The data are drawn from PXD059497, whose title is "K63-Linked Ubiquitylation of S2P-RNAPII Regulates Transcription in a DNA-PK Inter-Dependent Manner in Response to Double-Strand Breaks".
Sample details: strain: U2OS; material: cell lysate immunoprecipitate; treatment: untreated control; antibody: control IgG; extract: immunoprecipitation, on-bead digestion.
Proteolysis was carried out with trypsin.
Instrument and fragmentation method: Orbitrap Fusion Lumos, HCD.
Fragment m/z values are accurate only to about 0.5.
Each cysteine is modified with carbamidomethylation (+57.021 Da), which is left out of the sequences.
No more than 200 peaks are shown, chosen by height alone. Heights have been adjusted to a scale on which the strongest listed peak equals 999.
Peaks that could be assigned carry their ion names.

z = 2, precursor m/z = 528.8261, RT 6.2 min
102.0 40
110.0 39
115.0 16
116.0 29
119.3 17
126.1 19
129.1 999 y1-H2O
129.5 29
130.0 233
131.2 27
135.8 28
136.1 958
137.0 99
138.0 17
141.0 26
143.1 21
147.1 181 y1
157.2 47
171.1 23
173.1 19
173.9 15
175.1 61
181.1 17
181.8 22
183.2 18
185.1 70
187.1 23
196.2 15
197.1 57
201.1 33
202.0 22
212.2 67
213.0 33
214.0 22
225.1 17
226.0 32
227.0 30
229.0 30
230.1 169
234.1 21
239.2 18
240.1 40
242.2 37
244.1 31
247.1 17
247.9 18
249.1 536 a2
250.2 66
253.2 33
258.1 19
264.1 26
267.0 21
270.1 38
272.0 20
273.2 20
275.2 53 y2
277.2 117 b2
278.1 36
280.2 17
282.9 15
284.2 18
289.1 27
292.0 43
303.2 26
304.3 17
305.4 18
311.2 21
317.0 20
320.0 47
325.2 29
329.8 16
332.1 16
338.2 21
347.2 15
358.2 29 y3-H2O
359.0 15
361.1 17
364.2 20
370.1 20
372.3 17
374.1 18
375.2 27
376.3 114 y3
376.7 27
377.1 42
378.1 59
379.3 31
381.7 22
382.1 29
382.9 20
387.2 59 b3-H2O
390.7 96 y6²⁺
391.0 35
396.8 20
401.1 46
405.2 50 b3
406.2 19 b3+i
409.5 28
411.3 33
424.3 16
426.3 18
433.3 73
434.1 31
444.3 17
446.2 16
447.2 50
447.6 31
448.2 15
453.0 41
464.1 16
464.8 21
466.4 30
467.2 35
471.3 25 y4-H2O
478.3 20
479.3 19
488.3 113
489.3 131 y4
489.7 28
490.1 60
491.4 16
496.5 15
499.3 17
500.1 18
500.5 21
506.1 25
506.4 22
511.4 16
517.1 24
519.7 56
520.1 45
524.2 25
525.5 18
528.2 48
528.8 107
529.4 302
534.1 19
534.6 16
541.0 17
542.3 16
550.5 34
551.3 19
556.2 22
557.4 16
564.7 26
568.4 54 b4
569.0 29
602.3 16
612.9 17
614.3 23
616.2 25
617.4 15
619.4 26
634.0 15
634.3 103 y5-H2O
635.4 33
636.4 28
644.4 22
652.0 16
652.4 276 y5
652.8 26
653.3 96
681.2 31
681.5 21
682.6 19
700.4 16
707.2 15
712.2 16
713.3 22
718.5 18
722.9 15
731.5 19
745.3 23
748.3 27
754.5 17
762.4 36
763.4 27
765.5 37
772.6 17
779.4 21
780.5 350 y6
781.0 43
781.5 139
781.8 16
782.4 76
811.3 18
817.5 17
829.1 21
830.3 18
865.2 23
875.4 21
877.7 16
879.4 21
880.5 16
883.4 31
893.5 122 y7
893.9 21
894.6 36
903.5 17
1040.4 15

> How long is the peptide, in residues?
Number of residues: 8.

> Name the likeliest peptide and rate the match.
YLKYLTKK
Match confidence: 0.99

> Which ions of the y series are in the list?
y1, y2, y3, y4, y5, y6 and y7.

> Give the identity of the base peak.
That peak, m/z 129.1, is y1-H2O: the last residue (K), charge 1+ after loss of water.

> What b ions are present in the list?
b2, b3 and b4.